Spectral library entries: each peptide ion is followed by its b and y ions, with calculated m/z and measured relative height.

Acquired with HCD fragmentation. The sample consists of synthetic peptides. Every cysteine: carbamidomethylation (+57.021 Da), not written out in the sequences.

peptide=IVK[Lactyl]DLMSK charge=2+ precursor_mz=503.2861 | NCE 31
```
147.113,23 <y1>
213.160,25 <b2>
234.145,21 <y2>
321.197,1 <b5++>
365.185,12 <y3>
397.210,9 <y6++>
413.276,4 <b3>
430.233,5 <b7++>
446.744,16 <y7++>
478.269,22 <y4>
528.303,11 <b4>
593.296,25 <y5>
641.387,3 <b5>
772.427,1 <b6>
793.412,100 <y6>
859.459,1 <b7>
892.481,39 <y7>
```

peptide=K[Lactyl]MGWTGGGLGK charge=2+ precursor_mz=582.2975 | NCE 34
```
147.113,39 <y1>
204.134,20 <y2>
317.218,9 <y3>
332.164,20 <b2>
374.240,9 <y4>
389.185,24 <b3>
431.261,14 <y5>
488.283,34 <y6>
589.330,47 <y7>
775.410,14 <y8>
832.431,100 <y9>
963.472,29 <y10>
```

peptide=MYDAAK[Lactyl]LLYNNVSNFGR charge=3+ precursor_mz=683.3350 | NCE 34
```
175.119,12 <y1>
232.140,7 <y2>
295.111,4 <b2>
376.668,3 <b6++>
379.209,9 <y3>
410.138,11 <b3>
481.175,6 <b4>
493.252,12 <y4>
552.212,10 <b5>
580.284,100 <y5>
679.352,24 <y6>
752.328,15 <b6>
778.377,2 <b13++>
793.395,27 <y7>
865.412,13 <b7>
907.438,39 <y8>
978.496,4 <b8>
1070.501,36 <y9>
1183.585,12 <y10>
1296.670,5 <y11>
```

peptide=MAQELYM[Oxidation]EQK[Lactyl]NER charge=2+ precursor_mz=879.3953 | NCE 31
```
175.119,100 <y1>
203.085,23 <b2>
304.162,24 <y2>
331.143,77 <b3>
418.204,40 <y3>
460.186,47 <b4>
511.732,29 <y7++>
573.270,24 <b5>
618.321,38 <y4>
736.333,9 <b6>
746.379,25 <y5>
792.339,3 <b12++>
875.422,81 <y6>
883.369,10 <b7>
1022.457,21 <y7>
1185.521,71 <y8>
1298.604,12 <y9>
1427.647,11 <y10>
```

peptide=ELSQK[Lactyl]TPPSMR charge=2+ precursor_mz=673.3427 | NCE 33
```
175.119,21 <y1>
243.134,6 <b2>
294.152,5 <y5++>
306.159,2 <y2>
330.166,3 <b3>
393.191,2 <y3>
458.225,2 <b4>
490.244,12 <y4>
508.763,1 <y8++>
587.297,100 <y5>
658.341,1 <b5>
688.345,48 <y6>
759.388,1 <b6>
888.461,30 <y7>
1016.519,7 <y8>
1103.551,21 <y9>
```

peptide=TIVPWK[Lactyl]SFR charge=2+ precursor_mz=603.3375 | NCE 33
```
175.119,7 <y1>
215.139,59 <b2>
314.207,6 <b3>
322.187,1 <y2>
398.211,2 <y5++>
409.219,6 <y3>
446.737,38 <y6++>
496.272,4 <y7++>
609.336,13 <y4>
795.415,16 <y5>
892.468,100 <y6>
991.536,24 <y7>
```

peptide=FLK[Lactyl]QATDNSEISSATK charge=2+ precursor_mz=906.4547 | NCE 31
```
147.113,18 <y1>
248.160,40 <y2>
261.160,27 <b2>
319.198,18 <y3>
406.230,22 <y4>
461.276,100 <b3>
493.262,62 <y5>
589.334,10 <b4>
606.346,28 <y6>
660.372,8 <b5>
735.388,4 <y7>
761.419,2 <b6>
776.378,13 <y14++>
822.420,10 <y8>
936.463,33 <y9>
1051.490,42 <y10>
1152.538,61 <y11>
1206.564,18 <b10>
1223.575,81 <y12>
1351.634,28 <y13>
1493.712,1 <b13>
1551.750,12 <y14>
```